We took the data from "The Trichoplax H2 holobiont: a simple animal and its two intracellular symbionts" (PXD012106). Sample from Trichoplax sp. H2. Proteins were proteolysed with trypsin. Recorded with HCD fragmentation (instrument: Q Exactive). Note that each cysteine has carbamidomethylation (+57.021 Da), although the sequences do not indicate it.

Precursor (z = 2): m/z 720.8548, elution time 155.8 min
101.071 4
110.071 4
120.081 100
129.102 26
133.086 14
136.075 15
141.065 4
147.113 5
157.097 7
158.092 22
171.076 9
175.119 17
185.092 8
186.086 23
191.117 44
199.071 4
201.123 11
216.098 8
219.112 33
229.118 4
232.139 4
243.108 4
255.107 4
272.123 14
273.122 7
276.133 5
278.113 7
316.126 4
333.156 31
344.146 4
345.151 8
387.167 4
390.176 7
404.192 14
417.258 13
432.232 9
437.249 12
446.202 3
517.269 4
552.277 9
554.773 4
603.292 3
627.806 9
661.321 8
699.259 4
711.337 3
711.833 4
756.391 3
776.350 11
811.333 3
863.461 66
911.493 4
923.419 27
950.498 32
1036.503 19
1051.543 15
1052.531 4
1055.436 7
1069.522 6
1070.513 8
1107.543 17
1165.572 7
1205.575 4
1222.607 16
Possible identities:
- FAGNTSPTLDYVR, probability 0.90
Molecular formula: C64H97N17O21
Precursor error: -6.6 ppm
Explained intensity: 58%
Bonds covered: 9 of 12
Protein: EF-hand domain-containing protein (TRIADDRAFT_54259, B3RRJ3)
Order not shown by the fragments: F1-A2, P7-T8, Y11-V12
Peak annotations: 120.081 [imm F] | 136.075 [imm Y] | 157.097 [int SP-CO] | 158.092 [y1-NH3] | 175.119 [y1] | 185.092 [int SP] | 191.117 [a2] | 201.123 [int LD-CO] | 216.098 [int NT] | 219.112 [b2] | 229.118 [int LD] | 243.108 [int AGN] | 276.133 [b3] | 390.176 [b4] | 432.232 [y7²⁺] | 437.249 [y3] | 517.269 [y9-H2O²⁺] | 552.277 [y4] | 603.292 [y11-NH3²⁺] | 776.350 [b8] | 863.461 [y7] | 950.498 [y8] | 1051.543 [y9] | 1165.572 [y10] | 1205.575 [y11-NH3] | 1222.607 [y11]